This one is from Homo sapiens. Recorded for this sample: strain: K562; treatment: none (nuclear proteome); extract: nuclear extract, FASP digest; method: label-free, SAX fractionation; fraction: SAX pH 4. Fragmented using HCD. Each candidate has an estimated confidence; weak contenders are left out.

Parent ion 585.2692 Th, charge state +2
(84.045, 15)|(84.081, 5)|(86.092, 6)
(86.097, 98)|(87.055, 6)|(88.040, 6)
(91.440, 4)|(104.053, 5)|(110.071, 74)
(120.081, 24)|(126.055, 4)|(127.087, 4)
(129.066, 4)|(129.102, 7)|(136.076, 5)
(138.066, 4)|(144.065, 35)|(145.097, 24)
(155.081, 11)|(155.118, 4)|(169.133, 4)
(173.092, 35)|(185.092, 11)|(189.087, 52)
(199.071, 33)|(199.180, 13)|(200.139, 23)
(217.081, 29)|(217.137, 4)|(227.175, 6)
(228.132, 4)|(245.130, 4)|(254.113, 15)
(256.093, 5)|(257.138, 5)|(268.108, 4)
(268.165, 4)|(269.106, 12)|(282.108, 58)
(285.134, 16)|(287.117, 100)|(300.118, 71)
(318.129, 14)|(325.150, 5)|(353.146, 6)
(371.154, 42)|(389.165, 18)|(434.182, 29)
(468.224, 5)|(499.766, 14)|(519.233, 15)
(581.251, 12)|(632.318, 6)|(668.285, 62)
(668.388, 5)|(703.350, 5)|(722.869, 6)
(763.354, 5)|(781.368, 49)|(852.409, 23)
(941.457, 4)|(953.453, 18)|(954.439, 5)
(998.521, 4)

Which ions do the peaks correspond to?
- imm. L/I, 86.10
- a1, 88.04
- imm. M, 104.05
- imm. H, 110.07
- imm. F, 120.08
- int. TA-CO, 145.10
- int. TA-H2O, 155.08
- int. TA, 173.09
- a2, 189.09
- b2-H2O, 199.07
- b2, 217.08
- int. FH-CO, 257.14
- y2-H2O, 269.11
- int. FH, 285.13
- y2, 287.12
- b3-H2O, 300.12
- b3, 318.13
- b4-H2O, 371.15
- b4, 389.17
- y3, 434.18
- y8-H2O 2+, 468.22
- int. SFFH, 519.23
- y4, 581.25
- y5, 668.29
- y6-H2O, 763.35
- y6, 781.37
- y7, 852.41
- y8, 953.45

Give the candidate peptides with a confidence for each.
DTTALSFFHM
Reliability: very strong, 99%

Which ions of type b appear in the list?
b2, b3 and b4.